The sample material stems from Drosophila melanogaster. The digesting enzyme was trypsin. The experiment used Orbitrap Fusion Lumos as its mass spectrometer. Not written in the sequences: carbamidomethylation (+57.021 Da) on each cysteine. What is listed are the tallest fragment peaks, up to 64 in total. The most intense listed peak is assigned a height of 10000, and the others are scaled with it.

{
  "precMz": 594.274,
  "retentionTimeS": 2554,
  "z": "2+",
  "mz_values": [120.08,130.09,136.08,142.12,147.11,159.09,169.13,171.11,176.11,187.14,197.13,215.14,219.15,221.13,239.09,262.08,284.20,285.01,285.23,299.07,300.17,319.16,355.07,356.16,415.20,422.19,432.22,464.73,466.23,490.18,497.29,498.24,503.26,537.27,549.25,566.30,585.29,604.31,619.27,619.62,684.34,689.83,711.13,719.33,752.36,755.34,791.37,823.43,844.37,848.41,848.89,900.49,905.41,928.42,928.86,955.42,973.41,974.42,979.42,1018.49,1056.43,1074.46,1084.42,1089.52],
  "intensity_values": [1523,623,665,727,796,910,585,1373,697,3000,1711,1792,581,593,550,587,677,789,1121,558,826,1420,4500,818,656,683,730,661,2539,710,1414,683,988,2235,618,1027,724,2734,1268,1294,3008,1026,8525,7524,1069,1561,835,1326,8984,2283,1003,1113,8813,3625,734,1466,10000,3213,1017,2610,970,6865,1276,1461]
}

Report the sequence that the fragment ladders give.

With a charge of 2+, the precursor at m/z 594.274 amounts to 1186.533 Da as a neutral molecule.

y series | from C-terminus | start H2O + H+ (19.018):
y1 147.11: +128.09 = K
y3 319.16: +172.05 = tentatively D + G, order unknown
y4 466.23: +147.07 = F
y5 537.27: +71.04 = A
y6 684.34: +147.07 = F
y7 844.37: +160.03 = C(+57.02)
y8 973.41: +129.04 = E
y9 1074.46: +101.05 = T
MH+ minus the last y ion: 113.08 = L/I

What the steps support is LTECFAF<172.05>K; they leave the rest open. Leu and Ile weigh the same, so both are written L.

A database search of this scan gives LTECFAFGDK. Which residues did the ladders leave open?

172.05 Da is GD, whose residues add up to 172.048.
Total: 1186.533 Da calculated, 1186.533 Da from the precursor.

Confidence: 99%
Peak assignments: 147.11: y1, 319.16: y3, 466.23: y4, 537.27: y5, 684.34: y6, 844.37: y7, 973.41: y8, 1074.46: y9, 215.14: b2, 130.09: y1-NH3, 197.13: b2-H2O, 187.14: a2, 120.08: imm. F
Further peaks fit a co-eluting peptide: VALWDTAGAER [z=2] - 171.11: b2, 284.20: b3, 503.26: y5, 604.31: y6, 719.33: y7, 905.41: y8